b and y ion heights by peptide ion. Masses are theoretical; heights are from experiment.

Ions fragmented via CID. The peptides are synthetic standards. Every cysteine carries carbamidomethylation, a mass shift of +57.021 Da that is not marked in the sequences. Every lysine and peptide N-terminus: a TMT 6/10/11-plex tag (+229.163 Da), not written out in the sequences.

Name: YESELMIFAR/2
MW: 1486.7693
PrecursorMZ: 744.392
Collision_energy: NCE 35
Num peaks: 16
246.156 2 y2
375.720 24 y6++
393.234 28 b1
506.309 10 y4
522.276 45 b2
609.308 17 b3
637.349 14 y5
738.351 9 b4
750.433 25 y6
851.435 64 b5
879.476 12 y7
966.508 61 y8
982.475 87 b6
1095.559 100 b7
1242.628 22 b8
1313.665 22 b9

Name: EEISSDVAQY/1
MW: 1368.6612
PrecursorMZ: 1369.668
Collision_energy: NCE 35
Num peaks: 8
488.255 12 b2
601.339 14 b3
688.371 9 b4
775.404 7 b5
890.430 100 b6
989.499 58 b7
1060.536 55 b8
1188.595 72 b9

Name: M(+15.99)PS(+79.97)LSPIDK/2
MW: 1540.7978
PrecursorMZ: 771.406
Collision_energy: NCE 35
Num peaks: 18
351.223 2 y4++
376.276 95 y1
377.206 100 b1
394.739 1 y5++
474.258 3 b2
491.303 12 y2
604.387 5 y3
641.257 4 b3
701.440 69 y4
754.341 26 b4
788.472 54 y5
841.373 8 b5
901.556 45 y6
938.426 4 b6
1051.510 7 b7
1068.554 55 y7
1165.607 51 y8
1166.537 71 b8

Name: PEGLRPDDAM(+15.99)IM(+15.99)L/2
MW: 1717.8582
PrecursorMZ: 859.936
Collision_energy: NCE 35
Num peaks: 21
279.137 5 y2
392.221 15 y3
456.266 30 b2
497.780 50 b7++
513.287 5 b3
555.293 100 b8++
610.294 10 y5
626.371 10 b4
632.307 15 y11++
664.329 35 b10++
720.871 45 b11++
725.321 5 y6
782.472 35 b5
794.389 80 b12++
937.401 15 y8
994.552 60 b7
1109.579 65 b8
1180.616 5 b9
1263.607 15 y11
1327.651 5 b10
1440.735 5 b11

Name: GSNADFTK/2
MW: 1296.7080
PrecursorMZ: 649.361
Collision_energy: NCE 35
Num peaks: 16
287.192 4 b1
374.224 5 b2
376.276 24 y1
462.753 1 y6++
477.323 13 y2
488.267 13 b3
506.269 3 y7++
559.304 16 b4
624.392 100 y3
674.331 100 b5
739.419 13 y4
810.456 11 y5
821.399 10 b6
922.447 10 b7
924.499 7 y6
1011.531 5 y7

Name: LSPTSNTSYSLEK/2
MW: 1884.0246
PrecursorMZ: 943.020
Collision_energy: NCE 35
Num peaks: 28
343.254 39 b1
376.276 44 y1
430.286 67 b2
505.318 27 y2
527.339 2 b3
618.402 22 y3
628.387 11 b4
629.330 3 y9++
679.854 1 y10++
705.434 58 y4
715.419 12 b5
728.380 6 y11++
771.896 7 y12++
829.462 23 b6
868.498 33 y5
930.509 13 b7
955.530 35 y6
1017.541 16 b8
1056.578 27 y7
1170.620 21 y8
1180.605 21 b9
1257.652 20 y9
1267.637 16 b10
1358.700 7 y10
1380.721 13 b11
1455.753 100 y11
1509.763 37 b12
1542.785 64 y12

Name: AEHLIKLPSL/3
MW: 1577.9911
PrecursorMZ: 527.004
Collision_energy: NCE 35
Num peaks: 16
219.134 4 y2
284.158 15 b3++
316.187 34 y3
340.700 29 b4++
397.242 8 b5++
429.271 11 y4
430.250 9 b2
450.310 2 y6++
506.852 9 y7++
567.309 29 b3
575.381 44 y8++
632.413 100 b7++
680.393 7 b4
680.939 2 b8++
786.529 21 y5
899.613 10 y6

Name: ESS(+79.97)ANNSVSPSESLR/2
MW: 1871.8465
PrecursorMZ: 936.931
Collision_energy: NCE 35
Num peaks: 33
288.203 3 y2
359.213 17 b1
375.235 19 y3
388.201 3 y7++
437.735 3 y8++
446.245 13 b2
481.251 3 y9++
504.278 10 y4
538.273 5 y10++
591.310 10 y5
595.294 4 y11++
613.243 10 b3
684.280 4 b4
688.362 69 y6
714.312 8 y13++
757.828 14 y14++
775.394 100 y7
798.323 16 b5
874.463 89 y8
912.366 39 b6
961.495 32 y9
999.398 7 b7
1075.538 19 y10
1098.467 7 b8
1185.499 8 b9
1189.581 19 y11
1260.618 56 y12
1282.551 7 b10
1369.583 4 b11
1427.616 2 y13
1498.626 11 b12
1514.648 9 y14
1698.742 13 b14